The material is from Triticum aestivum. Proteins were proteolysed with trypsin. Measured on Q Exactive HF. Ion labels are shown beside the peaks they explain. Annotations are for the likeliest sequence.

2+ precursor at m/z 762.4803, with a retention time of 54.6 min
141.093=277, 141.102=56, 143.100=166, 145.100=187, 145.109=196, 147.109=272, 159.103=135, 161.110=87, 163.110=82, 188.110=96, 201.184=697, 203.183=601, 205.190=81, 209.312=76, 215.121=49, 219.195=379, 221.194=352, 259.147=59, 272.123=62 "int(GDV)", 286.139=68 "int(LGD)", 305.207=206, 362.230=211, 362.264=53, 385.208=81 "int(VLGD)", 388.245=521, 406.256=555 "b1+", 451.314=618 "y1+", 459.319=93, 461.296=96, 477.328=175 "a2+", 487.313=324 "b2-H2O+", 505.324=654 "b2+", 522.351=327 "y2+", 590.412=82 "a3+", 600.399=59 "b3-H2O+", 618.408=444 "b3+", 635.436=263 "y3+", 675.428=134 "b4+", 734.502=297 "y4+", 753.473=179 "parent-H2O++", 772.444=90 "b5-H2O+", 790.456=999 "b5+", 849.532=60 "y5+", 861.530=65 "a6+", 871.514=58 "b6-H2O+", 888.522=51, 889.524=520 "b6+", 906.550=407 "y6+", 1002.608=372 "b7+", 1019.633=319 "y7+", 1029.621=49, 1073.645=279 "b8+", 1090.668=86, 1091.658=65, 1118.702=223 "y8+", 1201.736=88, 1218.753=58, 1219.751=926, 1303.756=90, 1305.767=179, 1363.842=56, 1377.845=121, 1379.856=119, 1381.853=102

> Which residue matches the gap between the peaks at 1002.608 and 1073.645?
The gap is 71.037, which matches alanine (A), residue mass 71.037.

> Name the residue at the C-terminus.
K = lysine.

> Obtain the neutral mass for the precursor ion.
1522.946 Da. Working: subtract the proton mass 1.00728 from the m/z, then multiply by 2.

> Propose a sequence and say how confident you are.
[iTRAQ8plex]-TVLGDVLAK[iTRAQ8plex], 99%

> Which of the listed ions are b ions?
b1, b2, b3, b4, b5, b6, b7 and b8.

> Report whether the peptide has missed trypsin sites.
There are none.

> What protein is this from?
Oxygen-evolving enhancer protein 3, chloroplastic (CAMPLR22A2D_LOCUS2058, A0A9R1JFA6), residues 204 to 212 (other genes whose proteins hold it: 2).

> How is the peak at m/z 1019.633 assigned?
m/z 1019.633 is identified as y7+, representing the last 7 residues (LGDVLAK), charge 1+.